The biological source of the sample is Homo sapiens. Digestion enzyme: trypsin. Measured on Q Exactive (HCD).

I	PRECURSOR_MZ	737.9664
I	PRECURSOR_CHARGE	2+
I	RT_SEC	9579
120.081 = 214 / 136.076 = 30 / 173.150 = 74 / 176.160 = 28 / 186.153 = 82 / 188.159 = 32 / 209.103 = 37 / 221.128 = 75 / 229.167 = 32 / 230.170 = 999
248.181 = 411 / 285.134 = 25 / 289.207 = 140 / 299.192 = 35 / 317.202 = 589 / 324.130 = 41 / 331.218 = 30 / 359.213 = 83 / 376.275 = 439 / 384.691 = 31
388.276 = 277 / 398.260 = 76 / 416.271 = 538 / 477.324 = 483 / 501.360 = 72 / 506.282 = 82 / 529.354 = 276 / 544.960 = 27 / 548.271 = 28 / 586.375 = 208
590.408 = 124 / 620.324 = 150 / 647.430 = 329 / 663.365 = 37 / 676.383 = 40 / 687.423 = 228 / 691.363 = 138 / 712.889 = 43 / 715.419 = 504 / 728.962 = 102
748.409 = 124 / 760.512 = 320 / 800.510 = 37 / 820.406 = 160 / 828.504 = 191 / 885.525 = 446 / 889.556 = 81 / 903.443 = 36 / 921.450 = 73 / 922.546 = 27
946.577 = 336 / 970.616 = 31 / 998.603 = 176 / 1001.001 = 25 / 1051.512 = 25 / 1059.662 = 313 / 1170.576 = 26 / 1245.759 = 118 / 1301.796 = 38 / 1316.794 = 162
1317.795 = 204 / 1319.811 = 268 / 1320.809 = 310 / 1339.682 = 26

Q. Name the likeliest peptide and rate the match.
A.
#1 (tmt)-SVLGQ(deam)LGITK(tmt) (almost certain, 99%)

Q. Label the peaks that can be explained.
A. whole tag = 230.170, b1 = 317.202, b2 = 416.271, b5 = 715.419, y2 = 477.324, b7 = 885.525, y1 = 376.275, y7 = 946.577, y4 = 647.430, y5 = 760.512, y8 = 1059.662, a2 = 388.276, b3 = 529.354, a5 = 687.423, b4 = 586.375, b6 = 828.504, b8 = 998.603, a1 = 289.207, y3 = 590.408, parent-H2O^2 = 728.962, y6 = 889.556, b2-H2O = 398.260, a3 = 501.360, a6 = 800.510, a8 = 970.616

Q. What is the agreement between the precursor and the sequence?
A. Error in ppm: +0.7 (calculated m/z 737.9659).

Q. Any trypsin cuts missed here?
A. Zero.

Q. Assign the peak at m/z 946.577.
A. The annotation at m/z 946.577 is y7, which stands for the last 7 residues (GQLGITK), charge 1+.

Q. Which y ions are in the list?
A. y1, y2, y3, y4, y5, y6, y7 and y8.